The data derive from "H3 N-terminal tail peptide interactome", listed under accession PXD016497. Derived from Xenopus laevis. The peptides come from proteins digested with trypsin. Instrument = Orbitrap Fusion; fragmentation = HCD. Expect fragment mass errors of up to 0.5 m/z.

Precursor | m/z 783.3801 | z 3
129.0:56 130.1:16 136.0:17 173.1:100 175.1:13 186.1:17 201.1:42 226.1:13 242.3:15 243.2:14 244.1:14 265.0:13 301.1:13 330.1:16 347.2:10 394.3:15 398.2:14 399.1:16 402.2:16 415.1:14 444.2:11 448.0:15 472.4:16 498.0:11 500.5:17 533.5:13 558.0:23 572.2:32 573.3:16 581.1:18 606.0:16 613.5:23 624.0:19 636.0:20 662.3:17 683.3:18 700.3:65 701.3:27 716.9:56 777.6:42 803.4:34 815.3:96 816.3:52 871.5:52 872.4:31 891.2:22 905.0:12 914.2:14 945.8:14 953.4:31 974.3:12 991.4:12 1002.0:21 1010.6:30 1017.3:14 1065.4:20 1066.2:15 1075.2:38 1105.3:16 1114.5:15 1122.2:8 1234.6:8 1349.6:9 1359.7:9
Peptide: SLENYHFVDENGKDQGINIR (0.99)
Formula: C101H154N30O35
Precursor error: -0.3 ppm
Explained intensity: 57%
Backbone bonds with an ion: 14 of 19
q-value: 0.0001
Measured neutral mass: 2347.118 Da
Residues the ladder does not order: S1-L2, V8-D9, N11-G12, G16-I17, N18-I19
What each peak is: y1 = 175.1, y3 = 402.2, y5 = 572.2, y6 = 700.3, y7 = 815.3, y8^2 = 472.4, y10 = 1114.5, y10^2 = 558.0, y14^2 = 803.4, y15^2 = 871.5, y16^2 = 953.4, y18^3 = 716.9, b2 = 201.1, b3 = 330.1, b4 = 444.2, b7 = 891.2, b9 = 1105.3, b10 = 1234.6, b17^2 = 974.3, y6-NH3 = 683.3, y19-H2O^2 = 1122.2, a2 = 173.1, precursor-H2O^3 = 777.6, imm. Y = 136.0, y5 iso1 = 573.3, y6 iso1 = 701.3, y7 iso1 = 816.3